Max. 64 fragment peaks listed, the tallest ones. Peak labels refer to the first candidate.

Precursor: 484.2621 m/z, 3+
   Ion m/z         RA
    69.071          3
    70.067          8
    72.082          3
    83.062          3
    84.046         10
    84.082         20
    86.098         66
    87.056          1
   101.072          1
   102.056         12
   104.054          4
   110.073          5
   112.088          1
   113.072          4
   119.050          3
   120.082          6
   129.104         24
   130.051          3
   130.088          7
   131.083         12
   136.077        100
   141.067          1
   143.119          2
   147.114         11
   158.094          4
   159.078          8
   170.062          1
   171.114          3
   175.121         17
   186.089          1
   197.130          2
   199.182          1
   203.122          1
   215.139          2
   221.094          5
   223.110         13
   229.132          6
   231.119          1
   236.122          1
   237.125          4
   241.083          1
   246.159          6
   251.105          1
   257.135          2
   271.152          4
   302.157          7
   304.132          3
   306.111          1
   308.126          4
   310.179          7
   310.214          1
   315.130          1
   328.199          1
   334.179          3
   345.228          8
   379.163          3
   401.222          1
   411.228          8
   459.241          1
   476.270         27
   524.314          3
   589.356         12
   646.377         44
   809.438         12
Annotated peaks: 72.082 V immonium, 84.046 E-H2O immonium, 84.082 K-NH3 immonium, 86.098 L/I immonium, 102.056 E immonium, 104.054 M immonium, 112.088 R-NH3 immonium, 131.083 internal AS-CO, 136.077 Y immonium, 141.067 internal AS-H2O, 143.119 internal GI-CO, 158.094 y1-NH3, 159.078 internal AS, 171.114 internal GI, 175.121 y1, 203.122 internal MV-CO, 221.094 internal YG, 223.110 internal SY-CO, 229.132 y2-NH3, 231.119 internal MV, 246.159 y2, 251.105 internal SY, 302.157 internal GIM, 308.126 internal SYG, 334.179 internal YGI, 345.228 y3, 379.163 internal ASYG, 401.222 internal GIMV, 459.241 y4-NH3, 476.270 y4, 589.356 y5, 646.377 y6, 809.438 y7
Peptide matches:
* (ac)-EIAKASYGIMVAR (firm, 99%)
Elemental formula: C64H107N17O19S
Calculated monoisotopic mass: 1449.7650 Da
Explained intensity: 77%
Bond coverage: 7 of 12
Observed mass: 1449.764 Da
Residues the ladder does not order: E1-S6

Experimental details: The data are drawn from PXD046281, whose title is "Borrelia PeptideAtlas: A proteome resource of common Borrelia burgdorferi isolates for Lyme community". The sample was obtained from Borreliella burgdorferi.